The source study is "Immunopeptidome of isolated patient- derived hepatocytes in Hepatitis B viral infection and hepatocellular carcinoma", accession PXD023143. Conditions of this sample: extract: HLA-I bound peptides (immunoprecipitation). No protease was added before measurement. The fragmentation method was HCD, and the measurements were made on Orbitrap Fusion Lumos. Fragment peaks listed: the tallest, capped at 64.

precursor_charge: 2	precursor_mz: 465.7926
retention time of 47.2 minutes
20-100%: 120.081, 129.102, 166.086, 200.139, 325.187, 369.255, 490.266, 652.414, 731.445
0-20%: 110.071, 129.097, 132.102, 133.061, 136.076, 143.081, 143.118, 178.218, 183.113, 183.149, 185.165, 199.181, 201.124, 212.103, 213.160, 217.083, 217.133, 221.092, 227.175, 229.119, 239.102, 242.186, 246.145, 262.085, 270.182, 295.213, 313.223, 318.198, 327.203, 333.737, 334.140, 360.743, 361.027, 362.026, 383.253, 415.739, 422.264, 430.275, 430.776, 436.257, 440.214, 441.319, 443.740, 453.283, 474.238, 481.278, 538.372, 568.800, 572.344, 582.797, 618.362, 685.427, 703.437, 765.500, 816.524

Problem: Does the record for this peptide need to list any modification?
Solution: No, nothing to report.

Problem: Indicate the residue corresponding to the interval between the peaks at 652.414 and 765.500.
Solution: Gap of 113.086 observed, consistent with residue mass 113.084 for leucine or isoleucine (L/I).

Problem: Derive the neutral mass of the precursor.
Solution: (m/z − 1.00728) × 2 = 929.571 Da.

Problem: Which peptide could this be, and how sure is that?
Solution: AKIKPNIF
Match confidence: 99%

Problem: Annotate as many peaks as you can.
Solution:
120.081,imm. F
166.086,y1
183.113,b2-NH3
200.139,b2
295.213,b3-H2O
313.223,b3
318.198,b6-NH3 2+
325.187,PNI internal
383.253,b7 2+
430.275,y7 2+
441.319,b4
453.283,IKPN internal
490.266,y4
538.372,b5
618.362,y5
652.414,b6
731.445,y6
765.500,b7

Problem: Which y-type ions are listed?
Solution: y1, y4, y5, y6 and y7.

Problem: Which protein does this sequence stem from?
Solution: Integrator complex subunit 1 (INTS1, Q8N201), residues 168 to 175.

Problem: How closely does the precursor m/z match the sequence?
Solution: The calculated m/z is 465.7922, so the error is +0.9 ppm.

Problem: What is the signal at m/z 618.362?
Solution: mz=618.362; ion=y5; description=the last 5 residues (KPNIF), charge 1+